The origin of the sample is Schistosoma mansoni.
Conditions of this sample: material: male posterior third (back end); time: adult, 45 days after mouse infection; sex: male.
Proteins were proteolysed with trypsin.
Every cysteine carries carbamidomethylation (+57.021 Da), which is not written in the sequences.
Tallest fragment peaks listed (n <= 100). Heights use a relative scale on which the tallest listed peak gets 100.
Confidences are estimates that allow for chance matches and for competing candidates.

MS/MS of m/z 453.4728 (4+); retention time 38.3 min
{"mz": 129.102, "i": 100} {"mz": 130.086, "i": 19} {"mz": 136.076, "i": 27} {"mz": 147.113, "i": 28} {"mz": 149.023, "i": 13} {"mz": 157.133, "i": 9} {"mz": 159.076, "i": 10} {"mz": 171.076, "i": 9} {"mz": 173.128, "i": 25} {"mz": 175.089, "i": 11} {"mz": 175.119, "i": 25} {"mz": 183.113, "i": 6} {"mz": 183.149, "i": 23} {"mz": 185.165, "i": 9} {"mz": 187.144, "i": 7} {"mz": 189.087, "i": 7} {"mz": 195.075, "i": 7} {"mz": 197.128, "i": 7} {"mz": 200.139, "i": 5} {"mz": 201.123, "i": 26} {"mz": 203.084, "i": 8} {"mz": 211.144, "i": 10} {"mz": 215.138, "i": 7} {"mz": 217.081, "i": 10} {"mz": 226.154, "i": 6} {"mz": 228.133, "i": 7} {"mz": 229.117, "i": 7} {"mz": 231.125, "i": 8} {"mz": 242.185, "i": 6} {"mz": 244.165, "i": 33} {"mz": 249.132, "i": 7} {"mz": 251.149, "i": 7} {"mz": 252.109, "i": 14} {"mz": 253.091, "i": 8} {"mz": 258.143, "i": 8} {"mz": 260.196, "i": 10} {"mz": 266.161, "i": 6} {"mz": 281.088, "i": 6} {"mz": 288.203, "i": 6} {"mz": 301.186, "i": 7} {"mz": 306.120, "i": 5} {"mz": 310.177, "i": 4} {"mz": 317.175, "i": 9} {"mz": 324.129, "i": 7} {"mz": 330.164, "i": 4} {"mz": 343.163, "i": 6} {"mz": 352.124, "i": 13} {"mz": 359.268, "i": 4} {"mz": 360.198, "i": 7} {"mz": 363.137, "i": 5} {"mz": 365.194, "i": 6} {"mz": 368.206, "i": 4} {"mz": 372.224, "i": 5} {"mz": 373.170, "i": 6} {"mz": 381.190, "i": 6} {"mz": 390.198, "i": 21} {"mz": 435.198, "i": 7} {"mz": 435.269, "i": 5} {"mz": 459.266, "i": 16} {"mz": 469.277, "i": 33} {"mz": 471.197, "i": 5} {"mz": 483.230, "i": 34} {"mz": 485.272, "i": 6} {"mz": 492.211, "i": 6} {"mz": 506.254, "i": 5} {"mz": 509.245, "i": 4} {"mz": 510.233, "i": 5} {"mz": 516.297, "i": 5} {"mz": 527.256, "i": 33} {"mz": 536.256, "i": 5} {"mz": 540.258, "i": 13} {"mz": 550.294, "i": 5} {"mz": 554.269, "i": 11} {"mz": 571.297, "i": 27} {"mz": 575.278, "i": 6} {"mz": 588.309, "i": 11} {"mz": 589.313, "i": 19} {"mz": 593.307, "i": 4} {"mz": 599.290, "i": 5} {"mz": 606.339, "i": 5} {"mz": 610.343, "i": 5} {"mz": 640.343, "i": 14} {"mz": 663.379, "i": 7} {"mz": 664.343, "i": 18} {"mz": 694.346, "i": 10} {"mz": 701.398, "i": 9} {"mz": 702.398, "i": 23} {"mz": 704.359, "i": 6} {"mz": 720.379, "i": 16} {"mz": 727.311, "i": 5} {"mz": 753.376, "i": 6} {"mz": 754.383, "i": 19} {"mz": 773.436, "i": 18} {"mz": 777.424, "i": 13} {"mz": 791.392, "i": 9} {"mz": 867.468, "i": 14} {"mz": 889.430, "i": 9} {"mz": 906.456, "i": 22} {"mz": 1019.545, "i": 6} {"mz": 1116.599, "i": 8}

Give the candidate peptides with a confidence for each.
KHDAFETDLNIHNEK
Chance of being right: 99%
Other candidates: none

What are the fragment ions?
129.102 [y1-H2O+]; 527.256 [y4+]; 147.113 [y1+]; 571.297 [a5+]; 390.198 [y3+]; 754.383 [y6+]; 130.086 [y1-NH3+]; 867.468 [y7+]; 640.343 [y5+]; 258.143 [y2-H2O+]; 249.132 [b2-NH3+]; 435.198 [b4-NH3+]; 324.129 [internal-HDA]; 365.194 [internal-NIH]; 266.161 [b2+]; 343.163 [internal-DLN]; 373.170 [y3-NH3+]; 381.190 [b3+]; 599.290 [b5+]; 510.233 [y4-NH3+]; 471.197 [internal-HDAF]; 509.245 [y4-H2O+]; 330.164 [internal-TDL]

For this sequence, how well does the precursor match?
Taking 453.4734 as the calculated m/z, the error equals -1.4 ppm.

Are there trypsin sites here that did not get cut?
1 missed: after K1.

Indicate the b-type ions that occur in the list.
b2, b3 and b5.